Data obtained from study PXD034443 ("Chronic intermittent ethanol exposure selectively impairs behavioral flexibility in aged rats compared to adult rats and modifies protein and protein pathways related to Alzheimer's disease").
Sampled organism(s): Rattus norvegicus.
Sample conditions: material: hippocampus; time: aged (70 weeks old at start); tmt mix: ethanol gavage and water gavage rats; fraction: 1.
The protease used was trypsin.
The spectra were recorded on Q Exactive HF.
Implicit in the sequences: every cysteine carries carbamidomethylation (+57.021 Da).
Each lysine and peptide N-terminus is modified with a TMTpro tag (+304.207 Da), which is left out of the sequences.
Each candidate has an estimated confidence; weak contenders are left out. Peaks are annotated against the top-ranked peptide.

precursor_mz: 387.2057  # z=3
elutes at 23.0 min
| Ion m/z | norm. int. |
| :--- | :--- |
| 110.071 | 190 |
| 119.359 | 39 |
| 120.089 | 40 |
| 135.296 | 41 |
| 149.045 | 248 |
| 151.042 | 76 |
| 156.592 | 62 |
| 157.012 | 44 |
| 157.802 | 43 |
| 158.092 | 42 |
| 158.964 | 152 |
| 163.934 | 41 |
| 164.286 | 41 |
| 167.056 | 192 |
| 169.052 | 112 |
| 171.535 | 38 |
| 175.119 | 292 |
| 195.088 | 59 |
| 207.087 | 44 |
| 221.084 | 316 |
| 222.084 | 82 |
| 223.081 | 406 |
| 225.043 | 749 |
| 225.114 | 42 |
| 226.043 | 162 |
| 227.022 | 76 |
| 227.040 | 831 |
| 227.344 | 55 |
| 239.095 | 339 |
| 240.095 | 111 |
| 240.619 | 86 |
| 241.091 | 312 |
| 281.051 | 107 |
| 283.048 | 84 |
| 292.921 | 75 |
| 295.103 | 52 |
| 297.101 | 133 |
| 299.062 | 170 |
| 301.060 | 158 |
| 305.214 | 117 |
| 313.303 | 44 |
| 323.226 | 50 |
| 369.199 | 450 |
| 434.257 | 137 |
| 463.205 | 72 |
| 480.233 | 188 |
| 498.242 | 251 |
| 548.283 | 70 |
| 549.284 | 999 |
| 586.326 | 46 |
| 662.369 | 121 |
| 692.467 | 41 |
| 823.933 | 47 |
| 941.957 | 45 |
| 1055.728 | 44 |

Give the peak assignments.
b2 = 549.284, y3 = 369.199, y1 = 175.119, y4 = 498.242, immonium H = 110.071, y4-H2O = 480.233, b1 = 434.257, b3 = 662.369, whole tag = 305.214, y4-H2O^2 = 240.619, y2^2 = 156.592, y1-NH3 = 158.092

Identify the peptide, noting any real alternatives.
EDLEGHR, probability 0.99

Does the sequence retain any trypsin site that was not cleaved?
There are none.

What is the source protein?
Sodium-driven chloride bicarbonate exchanger (Slc4a10, Q80ZA5), residues 40 to 46.